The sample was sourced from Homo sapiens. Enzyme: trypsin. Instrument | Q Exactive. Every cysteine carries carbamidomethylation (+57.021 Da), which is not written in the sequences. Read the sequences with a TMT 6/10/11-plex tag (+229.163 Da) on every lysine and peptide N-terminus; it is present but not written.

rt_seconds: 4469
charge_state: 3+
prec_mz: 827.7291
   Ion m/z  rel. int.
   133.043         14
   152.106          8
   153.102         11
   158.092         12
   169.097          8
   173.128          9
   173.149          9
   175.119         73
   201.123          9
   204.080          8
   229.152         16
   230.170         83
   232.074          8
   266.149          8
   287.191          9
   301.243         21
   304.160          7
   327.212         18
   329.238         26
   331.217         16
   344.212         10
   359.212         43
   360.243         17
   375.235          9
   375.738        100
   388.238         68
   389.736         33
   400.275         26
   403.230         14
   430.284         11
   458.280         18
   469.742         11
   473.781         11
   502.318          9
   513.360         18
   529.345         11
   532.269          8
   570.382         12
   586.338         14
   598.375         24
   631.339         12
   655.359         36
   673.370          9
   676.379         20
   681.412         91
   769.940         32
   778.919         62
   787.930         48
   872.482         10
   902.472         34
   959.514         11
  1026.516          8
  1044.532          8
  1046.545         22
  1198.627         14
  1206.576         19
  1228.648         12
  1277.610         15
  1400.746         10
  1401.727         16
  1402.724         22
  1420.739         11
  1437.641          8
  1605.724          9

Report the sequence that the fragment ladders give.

The precursor m/z of 827.7291 at charge 3+ translates to a neutral mass of 2480.165 Da.

The y-ion series, read from the C-terminus, with a start of 19.018 (water plus a proton):
y1 175.119: +156.101 = R
y2 304.160: +129.041 = E
y3 403.230: +99.070 = V
y4 532.269: +129.039 = E
y5 631.339: +99.070 = V
y7 872.482: +241.143 = perhaps L/I + Q (order unknown)
y8 959.514: +87.032 = S
y9 1046.545: +87.031 = S
y10 1206.576: +160.031 = C(+57.02)
y11 1277.610: +71.034 = A
y12 1437.641: +160.031 = C(+57.02)
y14 1605.724: +168.083 = perhaps A + P (order unknown)
From the last y ion to the whole peptide (MH+): 875.45 = a stretch of undetermined residues

b ions in order from the N-terminus, measured from a proton (1.007):
b1 287.191: +286.184 = G with the terminal +229.16
b2 388.238: +101.047 = T
b4 598.375: +210.137 = perhaps L/I + P (order unknown)
b(n) 1044.532: +446.157 = a stretch of undetermined residues

Across the two ladders, b 598.375 to the complement of y 1605.724: 278.08 = perhaps D + Y, or M + M(+15.99) (order unknown)

That gives GT[gap 210.137][gap 278.08][gap 168.083]CACSS[gap 241.143]VEVER; these steps do not settle the rest.

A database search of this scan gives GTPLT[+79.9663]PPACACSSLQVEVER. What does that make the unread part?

The gap of 210.137 is PL, calculated 210.137.
The gap of 278.08 is T[+79.9663]P, calculated 278.067.
The gap of 168.083 is PA, calculated 168.090.
The gap of 241.143 is LQ, calculated 241.143.
Peptide mass: 2480.164 Da (calculated).

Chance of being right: 0.99
Explained peaks: 681.41 -> b5-98, 230.17 -> whole tag, 175.12 -> y1, 388.24 -> b2, 598.38 -> b4, 1046.55 -> y9, 1206.58 -> y10, 360.24 -> a2, 1277.61 -> y11, 133.04 -> imm C(cam), 403.23 -> y3, 570.38 -> a4, 158.09 -> y1-17, 631.34 -> y5, 959.51 -> y8, 872.48 -> y7, 1605.72 -> y14, 287.19 -> b1, 1026.52 -> b8-18, 532.27 -> y4, 1044.53 -> b8, 1437.64 -> y12, 266.15 -> internal PPA, 304.16 -> y2